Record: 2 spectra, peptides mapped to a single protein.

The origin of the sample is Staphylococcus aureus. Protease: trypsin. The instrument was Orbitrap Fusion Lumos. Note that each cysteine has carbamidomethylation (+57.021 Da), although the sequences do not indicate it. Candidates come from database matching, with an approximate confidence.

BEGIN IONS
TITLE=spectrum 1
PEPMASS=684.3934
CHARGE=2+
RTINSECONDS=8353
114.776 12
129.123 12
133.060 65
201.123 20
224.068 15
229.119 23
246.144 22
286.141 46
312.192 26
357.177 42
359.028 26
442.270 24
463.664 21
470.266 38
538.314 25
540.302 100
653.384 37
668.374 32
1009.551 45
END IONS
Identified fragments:
133.060	y1 +N
246.144	y2 +L
286.141	b3 +LGD
470.266	b5 +LA
668.374	b7 +PT
1009.551	b10 +LLD
229.119	y2-NH3
312.192	PTL internal
357.177	GDLA internal
540.302	PTLLD internal
653.384	PTLLDL internal
Peptide: LGDLAPTLLDLLN
Certainty: 0.98

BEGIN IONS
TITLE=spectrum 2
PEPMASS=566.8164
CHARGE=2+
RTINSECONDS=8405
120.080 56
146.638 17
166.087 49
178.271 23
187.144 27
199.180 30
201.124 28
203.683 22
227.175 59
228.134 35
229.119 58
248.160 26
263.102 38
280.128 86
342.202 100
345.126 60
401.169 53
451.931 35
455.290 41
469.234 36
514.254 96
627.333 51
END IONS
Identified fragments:
166.087	y1 +F
280.128	y2 +N
401.169	b4
514.254	b5 +L
627.333	b6 +I
263.102	y2-NH3
199.180	LI-CO internal
201.124	DL-CO internal
227.175	LI internal
228.134	LN internal
229.119	DL internal
342.202	LDL internal
455.290	LDLI internal
120.080	Imm-F
Peptide: GDLDLIILNF
Certainty: 0.99

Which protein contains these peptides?
2,3-bisphosphoglycerate-independent phosphoglycerate mutase (gpmI, P64269).

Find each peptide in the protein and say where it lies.
GDLDLIILNF (384-393), LGDLAPTLLDLLN (478-490).

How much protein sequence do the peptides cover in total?
They cover 5% of the protein, 23 of its 505 residues.